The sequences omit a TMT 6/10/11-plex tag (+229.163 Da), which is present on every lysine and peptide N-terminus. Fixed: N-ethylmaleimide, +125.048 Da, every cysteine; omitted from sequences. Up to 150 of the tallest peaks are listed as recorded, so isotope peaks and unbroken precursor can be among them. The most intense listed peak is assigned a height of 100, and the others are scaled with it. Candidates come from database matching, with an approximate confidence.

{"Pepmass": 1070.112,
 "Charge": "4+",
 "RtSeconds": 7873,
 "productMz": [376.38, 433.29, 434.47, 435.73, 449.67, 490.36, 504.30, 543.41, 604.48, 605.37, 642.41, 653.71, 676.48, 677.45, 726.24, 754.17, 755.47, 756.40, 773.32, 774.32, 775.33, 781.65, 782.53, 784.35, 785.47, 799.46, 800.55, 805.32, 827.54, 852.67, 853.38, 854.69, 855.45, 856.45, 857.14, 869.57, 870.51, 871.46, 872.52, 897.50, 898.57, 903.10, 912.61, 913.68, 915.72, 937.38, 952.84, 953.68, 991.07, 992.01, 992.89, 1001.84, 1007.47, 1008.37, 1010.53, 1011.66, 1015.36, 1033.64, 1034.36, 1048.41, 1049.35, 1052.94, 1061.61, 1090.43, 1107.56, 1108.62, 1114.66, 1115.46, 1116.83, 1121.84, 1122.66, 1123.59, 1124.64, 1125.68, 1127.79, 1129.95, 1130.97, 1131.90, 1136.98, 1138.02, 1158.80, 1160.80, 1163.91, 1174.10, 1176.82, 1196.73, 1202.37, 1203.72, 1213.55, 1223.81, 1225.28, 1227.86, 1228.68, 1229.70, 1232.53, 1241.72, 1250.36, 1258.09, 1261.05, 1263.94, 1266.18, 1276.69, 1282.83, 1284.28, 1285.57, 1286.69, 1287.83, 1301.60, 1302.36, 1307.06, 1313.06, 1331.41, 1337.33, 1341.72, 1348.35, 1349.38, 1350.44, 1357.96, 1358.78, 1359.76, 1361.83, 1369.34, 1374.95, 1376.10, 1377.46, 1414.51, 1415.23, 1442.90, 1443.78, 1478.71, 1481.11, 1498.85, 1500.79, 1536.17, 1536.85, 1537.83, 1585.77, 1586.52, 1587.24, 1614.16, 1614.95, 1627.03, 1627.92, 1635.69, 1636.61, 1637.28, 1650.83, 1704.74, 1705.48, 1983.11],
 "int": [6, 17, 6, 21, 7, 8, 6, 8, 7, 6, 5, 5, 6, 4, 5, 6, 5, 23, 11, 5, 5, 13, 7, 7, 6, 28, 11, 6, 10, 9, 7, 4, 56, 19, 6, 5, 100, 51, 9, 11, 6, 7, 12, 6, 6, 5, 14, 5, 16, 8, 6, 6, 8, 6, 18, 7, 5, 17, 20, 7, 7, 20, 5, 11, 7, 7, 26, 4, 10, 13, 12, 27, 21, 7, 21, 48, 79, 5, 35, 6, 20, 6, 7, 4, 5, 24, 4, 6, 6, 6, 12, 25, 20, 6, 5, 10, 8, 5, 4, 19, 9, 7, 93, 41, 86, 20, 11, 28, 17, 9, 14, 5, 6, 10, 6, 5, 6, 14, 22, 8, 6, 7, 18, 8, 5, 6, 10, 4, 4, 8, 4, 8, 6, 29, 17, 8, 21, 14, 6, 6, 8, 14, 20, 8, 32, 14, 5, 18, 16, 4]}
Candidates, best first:
  LGGVNNILLPQGRPPVFQQPVIFLGADVTHPPAGDGK (99%)
Calculated monoisotopic mass: 4276.3890 Da
Intensity explained: 39%
Cleavages seen: 20 of 36
Source protein: Protein argonaute-2 (Ago2, Q8CJG0)
Taxon: Mus musculus
Precursor neutral mass: 4276.419 Da
Order taken from the database: L1-V4, P10-R13, P14-Q19, P20-V21, A26-D27, G34-D35
Interpreted peaks: 870.51 y7, 1282.83 b35^3+, 871.46 y7 isotope, 1129.95 b19^2+, 1284.28 b22^2+, 1136.98 b30^3+, 1536.17 b27^2+, 1123.59 b9, 1227.86 b21^2+, 756.40 y6-NH3 or a6, 1358.78 y24^2+, 1585.77 b28^2+, 1127.79 y30^3+, 435.73 y7^2+, 1124.64 b9 isotope, 1704.74 b30^2+, 1010.53 b8 or y18^2+, 433.29 y2, 1357.96 b23^2+, 1627.03 b29-H2O^2+, 781.65 b13^2+, 912.61 y16^2+, 1225.28 b33^3+, 773.32 y6, 897.50 b7, 1241.72 y33^3+, 1007.47 y8, 784.35 b6, 1108.62 y9, 898.57 b7 isotope, 1008.37 y8 isotope, 1414.51 b24^2+, 376.38 y1, 676.48 y5, 434.47 y2 isotope, 774.32 y6 isotope, 755.47 y6-H2O, 1442.90 b25^2+

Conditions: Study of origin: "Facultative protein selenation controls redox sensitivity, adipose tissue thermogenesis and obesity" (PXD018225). Organism: Mus musculus. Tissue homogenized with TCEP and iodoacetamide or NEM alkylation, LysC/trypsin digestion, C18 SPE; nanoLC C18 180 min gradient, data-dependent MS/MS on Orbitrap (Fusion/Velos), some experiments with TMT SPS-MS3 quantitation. The peptides come from proteins digested with trypsin. Instrument used: LTQ Orbitrap Velos. Fragmentation used: CID. Expect fragment mass errors of up to 0.5 m/z.